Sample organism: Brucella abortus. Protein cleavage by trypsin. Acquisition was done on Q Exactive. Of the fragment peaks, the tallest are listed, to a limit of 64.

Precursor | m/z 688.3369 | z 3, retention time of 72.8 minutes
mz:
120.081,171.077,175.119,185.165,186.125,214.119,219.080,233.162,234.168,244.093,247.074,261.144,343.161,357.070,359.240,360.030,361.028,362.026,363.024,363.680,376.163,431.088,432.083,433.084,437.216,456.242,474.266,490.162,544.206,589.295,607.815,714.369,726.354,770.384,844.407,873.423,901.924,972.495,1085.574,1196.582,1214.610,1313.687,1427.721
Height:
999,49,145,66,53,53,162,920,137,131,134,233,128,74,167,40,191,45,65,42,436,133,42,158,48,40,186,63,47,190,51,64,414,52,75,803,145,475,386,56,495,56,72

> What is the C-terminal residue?
Residue: arginine (R).

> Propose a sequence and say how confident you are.
LFDMENVELVFHDDALR (firm)

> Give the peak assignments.
120.081 = Imm-F | 175.119 = y1 | 186.125 = internal NV-CO | 214.119 = internal NV | 219.080 = internal DM-CO | 233.162 = a2 | 234.168 = a2 isotope | 244.093 = internal EN | 247.074 = internal DM | 343.161 = internal ENV | 359.240 = y3 | 363.680 = y6 2+ | 437.216 = y7 2+ | 456.242 = internal NVEL | 474.266 = y4 | 490.162 = internal DMEN | 589.295 = y5 | 607.815 = y10 2+ | 714.369 = y12 2+ | 726.354 = y6 | 844.407 = y14 2+ | 873.423 = y7 | 901.924 = y15 2+ | 972.495 = y8 | 1085.574 = y9 | 1214.610 = y10 | 1313.687 = y11 | 1427.721 = y12

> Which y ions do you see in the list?
y1, y3, y4, y5, y6, y7, y8, y9, y10, y11, y12, y14 and y15.

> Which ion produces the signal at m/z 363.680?
The identity of the m/z 363.680 peak is y6 2+: the last 6 residues (HDDALR), charge 2+.

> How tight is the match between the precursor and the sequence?
Theoretical m/z = 688.3349, thus error = +2.9 ppm.